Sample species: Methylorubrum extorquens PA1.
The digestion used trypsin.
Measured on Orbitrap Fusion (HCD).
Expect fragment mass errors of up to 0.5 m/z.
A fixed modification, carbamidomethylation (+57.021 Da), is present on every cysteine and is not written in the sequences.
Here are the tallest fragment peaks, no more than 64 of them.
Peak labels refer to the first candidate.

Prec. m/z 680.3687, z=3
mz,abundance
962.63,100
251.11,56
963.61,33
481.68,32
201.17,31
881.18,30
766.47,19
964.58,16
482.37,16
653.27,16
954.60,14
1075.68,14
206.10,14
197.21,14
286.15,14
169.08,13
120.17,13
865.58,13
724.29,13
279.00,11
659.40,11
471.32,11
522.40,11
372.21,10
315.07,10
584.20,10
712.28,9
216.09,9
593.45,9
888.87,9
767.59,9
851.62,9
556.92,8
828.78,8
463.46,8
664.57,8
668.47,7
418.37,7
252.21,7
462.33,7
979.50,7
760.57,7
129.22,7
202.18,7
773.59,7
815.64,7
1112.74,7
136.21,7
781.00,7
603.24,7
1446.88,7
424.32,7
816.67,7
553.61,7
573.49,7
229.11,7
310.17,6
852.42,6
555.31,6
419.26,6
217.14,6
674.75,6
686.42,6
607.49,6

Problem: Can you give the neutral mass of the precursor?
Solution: 2038.084 Da. Working: subtract the proton mass 1.00728 from the m/z, then multiply by 3.

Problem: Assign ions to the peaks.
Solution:
653.27  y6
766.47  y7 +I
865.58  y8 +V
962.63  y9 +P
481.68  y9^2
1075.68  y10 +L
659.40  y12^2 +EL
1446.88  y13 +E
724.29  y13^2
773.59  y14^2 +V
881.18  y16^2 +SQ
954.60  y17^2 +F
279.00  b2 +MF
593.45  b5 +SQV
251.11  a2
120.17  imm F
767.59  y7 isotope
963.61  y9 isotope

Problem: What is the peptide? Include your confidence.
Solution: MFSQVEELLPVISFGSKK
Estimated confidence: almost certain

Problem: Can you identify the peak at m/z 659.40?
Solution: The ion observed at m/z 659.40 is y12^2. It represents the last 12 residues (ELLPVISFGSKK), charge 2+.

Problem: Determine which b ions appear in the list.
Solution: b2 and b5.

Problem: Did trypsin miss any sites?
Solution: 1, located after K17.

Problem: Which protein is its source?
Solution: PrkA family serine protein kinase (BK022_07615, A0A1S1P685), residues 594 to 611.